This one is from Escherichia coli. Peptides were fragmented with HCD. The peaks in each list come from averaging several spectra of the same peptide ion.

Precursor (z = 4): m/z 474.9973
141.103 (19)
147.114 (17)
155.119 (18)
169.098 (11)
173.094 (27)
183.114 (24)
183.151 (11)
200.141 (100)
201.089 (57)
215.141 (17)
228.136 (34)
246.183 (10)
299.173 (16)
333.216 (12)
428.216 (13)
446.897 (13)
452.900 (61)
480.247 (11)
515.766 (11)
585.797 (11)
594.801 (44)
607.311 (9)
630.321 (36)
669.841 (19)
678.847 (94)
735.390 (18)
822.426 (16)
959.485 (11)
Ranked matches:
#1 NLAELPASAAHSHQHSVK, probability 99%
Molecular formula: C81H129N27O26
Residues whose order the peaks leave open: N1-L2, S8-A9, H13-H15
Fragment annotation: 147.114 (y1), 246.183 (y2), 333.216 (y3), 735.390 (y6), 822.426 (y7), 959.485 (y8), 480.247 (y8^2), 515.766 (y9^2), 594.801 (y11^2), 630.321 (y12^2), 678.847 (y13^2), 452.900 (y13^3), 228.136 (b2), 299.173 (b3), 428.216 (b4), 585.797 (y11-18^2), 669.841 (y13-18^2), 200.141 (a2), 141.103 (internal PA-28), 169.098 (internal PA), 173.094 (internal AE-28), 201.089 (internal AE)